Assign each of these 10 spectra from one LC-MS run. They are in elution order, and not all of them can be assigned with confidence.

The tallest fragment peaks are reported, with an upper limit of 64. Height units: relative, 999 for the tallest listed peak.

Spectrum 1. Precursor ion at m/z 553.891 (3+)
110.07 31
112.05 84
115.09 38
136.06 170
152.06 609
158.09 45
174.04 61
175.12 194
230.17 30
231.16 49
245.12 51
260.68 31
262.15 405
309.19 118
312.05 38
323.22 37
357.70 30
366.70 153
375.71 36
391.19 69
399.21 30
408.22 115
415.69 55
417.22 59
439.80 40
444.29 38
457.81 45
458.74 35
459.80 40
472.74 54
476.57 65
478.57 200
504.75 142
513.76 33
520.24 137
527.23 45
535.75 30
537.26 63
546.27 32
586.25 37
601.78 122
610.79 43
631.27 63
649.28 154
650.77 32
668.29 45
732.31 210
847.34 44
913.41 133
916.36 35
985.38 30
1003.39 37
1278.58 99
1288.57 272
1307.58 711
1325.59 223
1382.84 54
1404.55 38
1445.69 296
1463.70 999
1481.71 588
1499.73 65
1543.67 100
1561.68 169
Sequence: (tmtpro)-RSS(ph)DT(ph)EEESR
Assignment confidence: 65%
Other possibilities: (tmtpro)-RS(ph)SDT(ph)EEESR - 35%
Too few site-determining ions to place the modification firmly.
Protein match: Serine/Arginine-related protein 53 (Rsrc1, Q9DBU6)
Marked peaks for the first candidate: [(158.09, "y(1)-17"), (175.12, "y(1)"), (231.16, "b(1)^2"), (245.12, "y(2)-17"), (262.15, "y(2)"), (309.19, "b(3)-98^2"), (366.70, "b(4)-98^2"), (391.19, "y(3)"), (415.69, "b(4)^2"), (520.24, "y(4)"), (586.25, "b(7)-98^2"), (631.27, "y(5)-18"), (649.28, "y(5)"), (650.77, "b(8)-98^2"), (732.31, "y(6)-98"), (847.34, "y(7)-98"), (913.41, "b(5)-98")]

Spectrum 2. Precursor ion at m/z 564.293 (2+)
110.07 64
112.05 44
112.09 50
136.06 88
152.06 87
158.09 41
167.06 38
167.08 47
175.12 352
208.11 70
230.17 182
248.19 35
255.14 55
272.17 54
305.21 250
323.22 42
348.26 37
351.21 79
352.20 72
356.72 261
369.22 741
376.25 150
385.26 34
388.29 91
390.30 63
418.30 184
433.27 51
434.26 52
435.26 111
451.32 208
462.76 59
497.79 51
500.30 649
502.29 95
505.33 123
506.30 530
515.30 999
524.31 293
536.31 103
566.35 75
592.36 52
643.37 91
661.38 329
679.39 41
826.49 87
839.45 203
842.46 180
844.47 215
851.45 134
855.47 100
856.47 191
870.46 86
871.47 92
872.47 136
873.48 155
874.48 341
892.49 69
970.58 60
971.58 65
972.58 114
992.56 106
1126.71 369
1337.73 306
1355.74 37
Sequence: (tmtpro)-LSSS(ph)PPR
Assignment confidence: 98%
Marked peaks: [(112.09, "imm. R-17"), (158.09, "y(1)-17"), (175.12, "y(1)"), (255.14, "y(2)-17"), (272.17, "y(2)"), (305.21, "intact tag"), (351.21, "y(3)-18"), (352.20, "y(3)-17"), (369.22, "y(3)"), (390.30, "a(1)"), (418.30, "b(1)"), (505.33, "b(2)"), (515.30, "p-98^2"), (592.36, "b(3)"), (661.38, "b(4)-98")]

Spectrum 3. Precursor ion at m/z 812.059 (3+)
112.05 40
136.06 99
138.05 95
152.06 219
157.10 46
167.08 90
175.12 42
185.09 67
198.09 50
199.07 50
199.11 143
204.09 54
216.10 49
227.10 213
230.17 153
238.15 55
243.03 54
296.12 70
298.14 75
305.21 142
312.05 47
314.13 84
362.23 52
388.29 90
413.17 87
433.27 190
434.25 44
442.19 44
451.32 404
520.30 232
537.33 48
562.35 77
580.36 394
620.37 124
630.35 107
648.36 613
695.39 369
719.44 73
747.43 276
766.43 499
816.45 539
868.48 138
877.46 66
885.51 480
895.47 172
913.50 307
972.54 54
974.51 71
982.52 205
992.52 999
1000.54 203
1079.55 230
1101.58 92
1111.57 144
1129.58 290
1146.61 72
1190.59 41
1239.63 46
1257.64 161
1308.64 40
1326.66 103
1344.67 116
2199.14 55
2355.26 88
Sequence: (tmtpro)-GASQVS(ph)PSEQSPEADEK(tmtpro)
Assignment confidence: 98%
Protein match: E3 ubiquitin-protein ligase TTC3 (Ttc3, O88196)
Marked peaks: [(157.10, "internal-PS-28"), (167.08, "internal-PS-18"), (185.09, "internal-PS"), (198.09, "internal-SQ-18"), (199.11, "internal-PE-28"), (216.10, "internal-SQ"), (227.10, "internal-PE"), (296.12, "internal-PSE-18"), (298.14, "internal-PEA"), (305.21, "intact tag"), (314.13, "internal-PSE"), (362.23, "b(1)"), (413.17, "internal-PEAD"), (433.27, "b(2)"), (442.19, "internal-PSEQ"), (451.32, "y(1)"), (520.30, "b(3)"), (562.35, "y(2)-18"), (580.36, "y(2)"), (620.37, "a(4)"), (630.35, "b(4)-18"), (648.36, "b(4)"), (695.39, "y(3)"), (719.44, "a(5)"), (747.43, "b(5)"), (766.43, "y(4)"), (816.45, "b(6)-98"), (877.46, "y(5)-18"), (895.47, "y(5)"), (913.50, "b(7)-98"), (974.51, "y(6)-18"), (992.52, "y(6)"), (1000.54, "b(8)-98"), (1079.55, "y(7)"), (1129.58, "b(9)-98"), (1190.59, "y(8)-17"), (1257.64, "b(10)-98"), (1344.67, "b(11)-98")]

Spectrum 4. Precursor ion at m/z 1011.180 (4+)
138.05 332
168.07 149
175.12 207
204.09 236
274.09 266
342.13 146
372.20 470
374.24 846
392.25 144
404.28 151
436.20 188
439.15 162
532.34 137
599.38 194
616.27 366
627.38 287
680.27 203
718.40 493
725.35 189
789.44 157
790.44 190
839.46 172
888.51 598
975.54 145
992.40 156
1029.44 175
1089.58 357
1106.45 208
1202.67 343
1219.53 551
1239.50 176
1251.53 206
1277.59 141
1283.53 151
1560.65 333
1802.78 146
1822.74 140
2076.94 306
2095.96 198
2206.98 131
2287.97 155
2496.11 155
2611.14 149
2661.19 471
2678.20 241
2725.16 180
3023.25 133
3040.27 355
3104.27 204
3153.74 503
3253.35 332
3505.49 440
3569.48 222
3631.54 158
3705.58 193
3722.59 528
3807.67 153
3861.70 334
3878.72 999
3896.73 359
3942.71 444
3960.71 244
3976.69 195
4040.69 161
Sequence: (tmtpro)-S(ph)PGVPDAEDDDERRHDELPEDINNFDEDM(ox)NR
Assignment confidence: 60%
Marked peaks: [(175.12, "y(1)"), (372.20, "y(3)-64"), (436.20, "y(3)"), (616.27, "y(5)-64"), (627.38, "b(4)-98"), (680.27, "y(5)"), (725.35, "b(4)"), (839.46, "b(6)-98"), (992.40, "y(8)-64"), (1106.45, "y(27)^3"), (1219.53, "y(10)-64"), (1283.53, "y(10)"), (1560.65, "y(13)-64"), (1802.78, "y(15)-64"), (2206.98, "b(17)-98"), (2496.11, "y(20)-64"), (2611.14, "y(21)-64"), (2661.19, "b(21)-98"), (3253.35, "y(27)-64")]

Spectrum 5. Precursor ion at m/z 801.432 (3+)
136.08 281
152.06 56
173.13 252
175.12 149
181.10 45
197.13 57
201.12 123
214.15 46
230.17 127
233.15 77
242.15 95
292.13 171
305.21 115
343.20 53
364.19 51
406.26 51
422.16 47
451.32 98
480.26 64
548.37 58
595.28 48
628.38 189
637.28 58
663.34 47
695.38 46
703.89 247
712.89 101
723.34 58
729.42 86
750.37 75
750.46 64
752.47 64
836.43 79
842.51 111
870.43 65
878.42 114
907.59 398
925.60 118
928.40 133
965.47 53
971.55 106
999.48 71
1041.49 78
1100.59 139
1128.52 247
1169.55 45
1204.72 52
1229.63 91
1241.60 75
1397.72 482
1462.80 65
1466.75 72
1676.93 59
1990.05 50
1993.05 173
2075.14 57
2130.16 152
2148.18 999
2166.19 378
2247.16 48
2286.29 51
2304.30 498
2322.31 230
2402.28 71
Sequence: (tmtpro)-TK(tmtpro)S(ph)PAEEELTPSAVVR
Assignment confidence: 99%
Protein match: Pleckstrin homology domain-containing family A member 6 (Plekha6, Q7TQG1)
Marked peaks: [(175.12, "y(1)"), (305.21, "intact tag"), (406.26, "b(1)"), (628.38, "y(6)"), (729.42, "y(7)"), (842.51, "y(8)"), (907.59, "b(3)-98"), (971.55, "y(9)"), (1100.59, "y(10)"), (1204.72, "b(6)-98"), (1229.63, "y(11)"), (1397.72, "y(13)"), (1462.80, "b(8)-98"), (1466.75, "y(14)-98"), (1676.93, "b(10)-98"), (2402.28, "p")]

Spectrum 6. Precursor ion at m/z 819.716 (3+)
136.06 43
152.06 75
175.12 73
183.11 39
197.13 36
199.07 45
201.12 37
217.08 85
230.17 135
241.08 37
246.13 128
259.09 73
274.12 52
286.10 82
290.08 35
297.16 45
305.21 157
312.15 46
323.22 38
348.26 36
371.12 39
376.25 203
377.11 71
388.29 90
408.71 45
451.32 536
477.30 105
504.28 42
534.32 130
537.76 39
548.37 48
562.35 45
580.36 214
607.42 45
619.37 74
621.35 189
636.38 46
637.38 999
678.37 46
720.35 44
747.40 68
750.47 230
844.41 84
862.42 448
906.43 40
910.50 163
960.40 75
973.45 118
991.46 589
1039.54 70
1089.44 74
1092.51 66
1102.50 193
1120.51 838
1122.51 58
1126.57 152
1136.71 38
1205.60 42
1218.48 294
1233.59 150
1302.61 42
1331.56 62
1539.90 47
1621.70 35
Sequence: (tmtpro)-ATGSGS(ph)DEEISEC(cam)LGEK(tmtpro)
Assignment confidence: 99%
Protein match: Centrosome-associated protein 350 (Cep350, E9Q309)
Marked peaks: [(183.11, "internal-IS-18"), (199.07, "internal-SE-18"), (201.12, "internal-IS"), (217.08, "internal-SE"), (241.08, "internal-EE-18"), (246.13, "internal-C(cam)L-28"), (259.09, "internal-EE"), (274.12, "internal-C(cam)L"), (290.08, "internal-EC(cam)"), (305.21, "intact tag"), (348.26, "a(1)"), (376.25, "b(1)"), (377.11, "internal-SEC(cam)"), (451.32, "y(1)"), (477.30, "b(2)"), (534.32, "b(3)"), (562.35, "y(2)-18"), (580.36, "y(2)"), (619.37, "y(3)-18"), (621.35, "b(4)"), (637.38, "y(3)"), (678.37, "b(5)"), (747.40, "b(6)-98"), (750.47, "y(4)"), (862.42, "b(7)-98"), (910.50, "y(5)"), (960.40, "b(7)"), (991.46, "b(8)-98"), (1039.54, "y(6)"), (1089.44, "b(8)"), (1120.51, "b(9)-98"), (1126.57, "y(7)"), (1218.48, "b(9)"), (1233.59, "b(10)-98"), (1331.56, "b(10)")]

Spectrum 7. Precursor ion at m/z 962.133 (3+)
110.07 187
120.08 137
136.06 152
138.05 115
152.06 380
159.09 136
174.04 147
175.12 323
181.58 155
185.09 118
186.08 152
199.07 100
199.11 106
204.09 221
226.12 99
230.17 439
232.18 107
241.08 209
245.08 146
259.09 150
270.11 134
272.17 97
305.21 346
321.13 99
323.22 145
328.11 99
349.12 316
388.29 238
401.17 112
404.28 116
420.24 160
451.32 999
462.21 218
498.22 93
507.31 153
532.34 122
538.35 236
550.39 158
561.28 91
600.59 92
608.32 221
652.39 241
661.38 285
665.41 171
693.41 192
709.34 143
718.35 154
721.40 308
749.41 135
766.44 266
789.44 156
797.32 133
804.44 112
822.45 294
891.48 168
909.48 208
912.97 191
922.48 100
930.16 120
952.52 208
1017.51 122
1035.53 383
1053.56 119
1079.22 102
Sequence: (tmtpro)-DTSLTSGS(ph)PTSDLGQTWNNSK(tmtpro)
Assignment confidence: 90%
Protein match: Protein prune homolog 2 (Prune2, Q52KR3)
Marked peaks: [(159.09, "imm. W"), (305.21, "intact tag"), (401.17, "internal-PTSD"), (420.24, "b(1)"), (451.32, "y(1)"), (538.35, "y(2)"), (608.32, "b(3)"), (652.39, "y(3)"), (693.41, "a(4)"), (721.40, "b(4)"), (749.41, "y(4)-17"), (766.44, "y(4)"), (804.44, "b(5)-18"), (822.45, "b(5)"), (891.48, "b(6)-18"), (909.48, "b(6)"), (952.52, "y(5)"), (1035.53, "b(8)-98"), (1053.56, "y(6)")]

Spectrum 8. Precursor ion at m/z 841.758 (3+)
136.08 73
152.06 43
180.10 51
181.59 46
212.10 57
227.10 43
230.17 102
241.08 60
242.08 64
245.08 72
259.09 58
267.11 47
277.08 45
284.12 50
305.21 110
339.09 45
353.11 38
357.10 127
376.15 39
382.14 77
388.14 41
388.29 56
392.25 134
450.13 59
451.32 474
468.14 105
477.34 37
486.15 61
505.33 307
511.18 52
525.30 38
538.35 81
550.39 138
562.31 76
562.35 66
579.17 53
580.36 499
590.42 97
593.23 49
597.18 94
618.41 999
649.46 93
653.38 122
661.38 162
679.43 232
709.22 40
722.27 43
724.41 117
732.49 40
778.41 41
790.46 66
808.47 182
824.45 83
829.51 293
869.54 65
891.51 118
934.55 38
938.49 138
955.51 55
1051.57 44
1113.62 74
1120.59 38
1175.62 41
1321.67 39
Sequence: (tmtpro)-SLLPNS(ph)SQDELM(ox)EVEK(tmtpro)
Assignment confidence: 50%
Other possibilities: (tmtpro)-SLLPNSS(ph)QDELM(ox)EVEK(tmtpro) - 50%
Too few site-determining ions to place the modification firmly.
Protein match: Serine/arginine repetitive matrix protein 2 (Srrm2, Q8BTI8)
Marked peaks for the first candidate: [(212.10, "internal-PN"), (245.08, "internal-DE"), (277.08, "internal-M(ox)E"), (305.21, "intact tag"), (376.15, "internal-M(ox)EV"), (392.25, "b(1)"), (451.32, "y(1)"), (477.34, "a(2)"), (505.33, "b(2)"), (562.35, "y(2)-18"), (580.36, "y(2)"), (590.42, "a(3)"), (618.41, "b(3)"), (679.43, "y(3)"), (709.22, "internal-PNS(ph)SQD"), (790.46, "y(4)-18"), (808.47, "y(4)"), (829.51, "b(5)"), (891.51, "y(5)-64"), (938.49, "y(5)-17"), (955.51, "y(5)"), (1051.57, "y(6)-17"), (1113.62, "b(8)-98")]

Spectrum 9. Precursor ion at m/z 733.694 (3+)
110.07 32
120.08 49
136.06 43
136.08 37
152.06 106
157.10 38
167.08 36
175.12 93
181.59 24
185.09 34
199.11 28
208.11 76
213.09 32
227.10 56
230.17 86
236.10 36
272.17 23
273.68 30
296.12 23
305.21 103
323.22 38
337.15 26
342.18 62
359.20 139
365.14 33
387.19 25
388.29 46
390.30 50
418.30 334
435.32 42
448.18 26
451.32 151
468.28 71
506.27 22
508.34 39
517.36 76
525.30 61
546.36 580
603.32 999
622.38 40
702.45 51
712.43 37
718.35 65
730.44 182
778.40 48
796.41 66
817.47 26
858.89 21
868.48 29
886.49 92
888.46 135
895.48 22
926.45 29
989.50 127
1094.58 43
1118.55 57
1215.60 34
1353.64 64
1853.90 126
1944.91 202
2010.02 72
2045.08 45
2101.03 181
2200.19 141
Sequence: (tmtpro)-LQPSSS(ph)PETGLDPFPSR
Assignment confidence: 98%
Protein match: Ataxin-2-like protein (Atxn2l, Q7TQH0)
Marked peaks: [(120.08, "imm. F"), (157.10, "internal-PS-28"), (167.08, "internal-PS-18"), (175.12, "y(1)"), (185.09, "internal-PS"), (199.11, "internal-PE-28"), (213.09, "internal-DP"), (227.10, "internal-PE"), (305.21, "intact tag"), (342.18, "y(3)-17"), (359.20, "y(3)"), (387.19, "internal-TGLD"), (390.30, "a(1)"), (418.30, "b(1)"), (506.27, "y(4)"), (546.36, "b(2)"), (603.32, "y(5)"), (702.45, "a(4)"), (712.43, "b(4)-18"), (718.35, "y(6)"), (730.44, "b(4)"), (817.47, "b(5)"), (886.49, "b(6)-98"), (888.46, "y(8)"), (989.50, "y(9)"), (1118.55, "y(10)"), (1215.60, "y(11)")]

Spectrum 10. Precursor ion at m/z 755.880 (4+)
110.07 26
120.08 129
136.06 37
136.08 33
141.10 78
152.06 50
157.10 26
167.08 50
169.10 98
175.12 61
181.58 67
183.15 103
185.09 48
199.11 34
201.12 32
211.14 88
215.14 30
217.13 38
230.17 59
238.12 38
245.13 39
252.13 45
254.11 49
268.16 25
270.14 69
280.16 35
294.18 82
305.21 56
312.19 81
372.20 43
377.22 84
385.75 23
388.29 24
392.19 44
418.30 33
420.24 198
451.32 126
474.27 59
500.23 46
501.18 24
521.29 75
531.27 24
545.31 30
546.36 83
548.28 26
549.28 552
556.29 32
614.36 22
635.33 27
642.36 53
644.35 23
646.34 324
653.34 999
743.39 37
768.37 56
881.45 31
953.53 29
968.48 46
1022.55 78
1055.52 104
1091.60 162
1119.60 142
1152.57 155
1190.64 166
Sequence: (tmtpro)-DEPPPLS(ph)PAPLTPATPSSLDPFFSR
Assignment confidence: 98%
Protein match: E3 ubiquitin-protein ligase HUWE1 (Huwe1, Q7TMY8)
Marked peaks: [(120.08, "imm. F"), (141.10, "internal-PA-28"), (157.10, "internal-PS-28"), (167.08, "internal-PS-18"), (169.10, "internal-PA"), (175.12, "y(1)"), (183.15, "internal-PL-28"), (185.09, "internal-PS"), (199.11, "internal-TP"), (201.12, "internal-SL"), (211.14, "internal-PL"), (215.14, "internal-LT"), (217.13, "internal-PF-28"), (245.13, "internal-PF"), (252.13, "internal-TPA-18"), (270.14, "internal-TPA"), (294.18, "internal-PLT-18"), (305.21, "intact tag"), (312.19, "internal-PLT"), (392.19, "y(3)-17"), (420.24, "b(1)"), (500.23, "internal-PSSLD"), (521.29, "a(2)"), (531.27, "b(2)-18"), (549.28, "b(2)"), (556.29, "y(4)"), (635.33, "y(5)-18"), (646.34, "b(3)"), (653.34, "y(5)"), (743.39, "b(4)"), (768.37, "y(6)"), (881.45, "y(7)"), (953.53, "b(6)"), (968.48, "y(8)"), (1022.55, "b(7)-98"), (1055.52, "y(9)"), (1119.60, "b(8)-98"), (1152.57, "y(10)"), (1190.64, "b(9)-98")]

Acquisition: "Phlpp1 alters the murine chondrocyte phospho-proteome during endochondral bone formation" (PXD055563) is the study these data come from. Material from Mus musculus was analysed. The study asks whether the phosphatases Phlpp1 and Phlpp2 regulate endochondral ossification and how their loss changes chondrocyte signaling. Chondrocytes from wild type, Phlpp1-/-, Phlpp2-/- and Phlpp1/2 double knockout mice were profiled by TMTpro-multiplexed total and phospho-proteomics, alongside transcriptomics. The proteins underwent trypsin digestion. The data come from Orbitrap Fusion Lumos.